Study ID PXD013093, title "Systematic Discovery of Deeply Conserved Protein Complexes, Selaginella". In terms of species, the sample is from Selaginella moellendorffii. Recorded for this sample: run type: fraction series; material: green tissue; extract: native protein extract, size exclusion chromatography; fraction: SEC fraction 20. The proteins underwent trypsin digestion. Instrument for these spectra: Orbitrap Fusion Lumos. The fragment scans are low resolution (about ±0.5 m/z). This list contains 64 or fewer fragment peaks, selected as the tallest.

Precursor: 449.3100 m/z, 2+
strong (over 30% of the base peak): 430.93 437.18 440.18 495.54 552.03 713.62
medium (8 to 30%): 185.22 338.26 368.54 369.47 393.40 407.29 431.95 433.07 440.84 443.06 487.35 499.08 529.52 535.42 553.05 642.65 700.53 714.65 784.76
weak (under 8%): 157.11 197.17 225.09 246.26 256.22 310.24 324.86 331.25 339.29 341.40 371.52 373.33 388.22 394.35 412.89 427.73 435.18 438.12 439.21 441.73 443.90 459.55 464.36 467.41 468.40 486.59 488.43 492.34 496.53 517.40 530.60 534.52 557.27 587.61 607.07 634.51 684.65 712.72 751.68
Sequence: LAAIVLAVK - 99%
Molecular formula: C43H80N10O10
Mass error: -0.5 ppm
Explained intensity: 24%
Bonds covered: 7 of 8
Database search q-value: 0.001
Measured neutral mass: 896.605 Da
Stretches of unproven order: L6-A7
Explained peaks: b2 at 185.22 | y2 at 246.26 | b3 at 256.22 | prec-H2O²⁺ at 440.18 | b5 at 468.40 | y5 at 529.52 | y5 iso1 at 530.60 | b7-H2O at 634.51 | y6 at 642.65 | y7 at 713.62 | y7 iso1 at 714.65 | b8 at 751.68 | y8 at 784.76